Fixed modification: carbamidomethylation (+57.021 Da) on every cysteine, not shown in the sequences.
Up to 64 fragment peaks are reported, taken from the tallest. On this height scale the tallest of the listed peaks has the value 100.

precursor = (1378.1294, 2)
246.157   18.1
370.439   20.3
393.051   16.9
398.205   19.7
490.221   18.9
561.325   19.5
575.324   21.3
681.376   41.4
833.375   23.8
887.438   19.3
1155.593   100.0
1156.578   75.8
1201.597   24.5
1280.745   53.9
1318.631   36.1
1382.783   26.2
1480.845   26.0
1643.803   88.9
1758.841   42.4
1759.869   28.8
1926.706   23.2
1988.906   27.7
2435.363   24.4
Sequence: DINFDYTQDPDLYPTEFPYFVR (highly likely, 90%)
Monoisotopic mass: 2754.2490 Da; Mass error: -1.7 ppm; Cleavages seen: 6 of 21; From protein: Uncharacterized protein (CAUS1442_LOCUS8864, A0A7R9WX40); Position in protein: 62-83; Protein's organism: Craspedostauros australis; Residues whose order the peaks leave open: D1-F4, D5-Q8, P10-L12, P14-F17, P18-R22
Interpreted peaks:
| m/z | ion |
|---|---|
| 681.376 | y5 |
| 1155.593 | y9 |
| 1318.631 | y10 +Y |
| 1643.803 | y13 +PDL |
| 1758.841 | y14 +D |
| 490.221 | b4 |

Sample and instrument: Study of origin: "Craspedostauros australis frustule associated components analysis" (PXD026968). Sample species: Craspedostauros australis. Experimental condition: material: frustule (cell wall) extract. Cleavage enzyme: trypsin. The mass spectrometer was Q Exactive HF.